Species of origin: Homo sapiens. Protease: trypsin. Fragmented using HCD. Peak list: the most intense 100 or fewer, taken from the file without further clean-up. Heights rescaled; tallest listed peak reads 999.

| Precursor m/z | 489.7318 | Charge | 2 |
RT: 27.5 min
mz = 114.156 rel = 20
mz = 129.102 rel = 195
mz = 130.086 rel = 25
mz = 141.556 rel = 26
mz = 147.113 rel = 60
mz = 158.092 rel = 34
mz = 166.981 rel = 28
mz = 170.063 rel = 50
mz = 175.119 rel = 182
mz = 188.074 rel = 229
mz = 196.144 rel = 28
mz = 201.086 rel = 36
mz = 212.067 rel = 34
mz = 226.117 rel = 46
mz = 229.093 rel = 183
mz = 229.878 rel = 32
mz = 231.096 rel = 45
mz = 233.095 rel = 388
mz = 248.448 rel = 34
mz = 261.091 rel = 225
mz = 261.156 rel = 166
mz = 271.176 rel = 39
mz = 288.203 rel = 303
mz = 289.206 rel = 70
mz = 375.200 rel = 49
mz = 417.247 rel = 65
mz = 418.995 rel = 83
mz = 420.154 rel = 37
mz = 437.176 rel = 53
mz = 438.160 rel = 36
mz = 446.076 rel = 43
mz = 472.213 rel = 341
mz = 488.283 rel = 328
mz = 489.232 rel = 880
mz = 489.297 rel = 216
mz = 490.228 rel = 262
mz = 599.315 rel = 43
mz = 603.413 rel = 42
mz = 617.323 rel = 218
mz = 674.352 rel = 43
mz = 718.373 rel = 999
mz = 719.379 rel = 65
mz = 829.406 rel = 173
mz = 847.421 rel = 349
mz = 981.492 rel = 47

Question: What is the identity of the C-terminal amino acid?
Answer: Arginine, i.e. R.

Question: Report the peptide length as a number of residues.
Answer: Residue count: 8.

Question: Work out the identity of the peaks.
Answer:
ion	m/z
y(1)+ +R	175.119
y(2)+ +L	288.203
y(3)+ +E	417.247
y(5)+ +EA	617.323
y(6)+ +T	718.373
y(7)+ +E	847.421
b(2)+ +ME	261.091
y(1)-NH3+	158.092
y(2)-NH3+	271.176
y(5)-H2O+	599.315
y(7)-H2O+	829.406
a(2)+	233.095
internal-EA	201.086
internal-ET	231.096
y(2)+ isotope	289.206
y(6)+ isotope	719.379

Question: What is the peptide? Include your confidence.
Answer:
- METEAELR (confidence 0.99)

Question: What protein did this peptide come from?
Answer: Cilia- and flagella-associated protein 45 (CFAP45, Q9UL16), residues 414 to 421.

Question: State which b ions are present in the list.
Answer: b2.

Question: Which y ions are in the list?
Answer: y1, y2, y3, y5, y6 and y7.